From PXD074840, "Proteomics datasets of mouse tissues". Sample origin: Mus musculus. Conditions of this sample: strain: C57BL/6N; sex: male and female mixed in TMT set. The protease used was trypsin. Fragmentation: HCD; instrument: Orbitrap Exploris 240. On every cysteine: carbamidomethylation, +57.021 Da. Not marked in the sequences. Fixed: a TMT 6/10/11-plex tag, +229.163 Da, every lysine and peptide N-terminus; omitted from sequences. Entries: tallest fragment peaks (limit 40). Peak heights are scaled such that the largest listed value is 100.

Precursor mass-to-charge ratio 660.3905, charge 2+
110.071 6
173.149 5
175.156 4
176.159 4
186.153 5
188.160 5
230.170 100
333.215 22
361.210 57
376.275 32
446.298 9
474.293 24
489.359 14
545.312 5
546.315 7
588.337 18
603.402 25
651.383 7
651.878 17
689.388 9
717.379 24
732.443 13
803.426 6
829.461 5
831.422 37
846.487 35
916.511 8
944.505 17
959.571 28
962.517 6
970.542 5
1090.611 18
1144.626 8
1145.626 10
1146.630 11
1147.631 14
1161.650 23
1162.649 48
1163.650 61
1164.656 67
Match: MINENLK (0.99)
PTMs: only the fixed ones; Theoretical neutral mass: 1318.7685 Da; Error: -1.5 ppm; Matched intensity: 62%; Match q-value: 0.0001; Protein match: Aldehyde dehydrogenase, dimeric NADP-preferring (Aldh3a1, P47739); Organism: Mus musculus
Peak assignments:
110.071 6 ?
173.149 5 ?
175.156 4 ?
176.159 4 ?
186.153 5 ?
188.160 5 ?
230.170 100 whole tag
333.215 22 a1
361.210 57 b1
376.275 32 y1
446.298 9 a2
474.293 24 b2
489.359 14 y2
545.312 5 ?
546.315 7 ?
588.337 18 b3
603.402 25 y3
651.383 7 precursor-H2O++
651.878 17 precursor-NH3++
689.388 9 a4
717.379 24 b4
732.443 13 y4
803.426 6 a5
829.461 5 y5-NH3
831.422 37 b5
846.487 35 y5
916.511 8 a6
944.505 17 b6
959.571 28 y6
962.517 6 ?
970.542 5 ?
1090.611 18 ?
1144.626 8 ?
1145.626 10 ?
1146.630 11 ?
1147.631 14 ?
1161.650 23 ?
1162.649 48 ?
1163.650 61 ?
1164.656 67 ?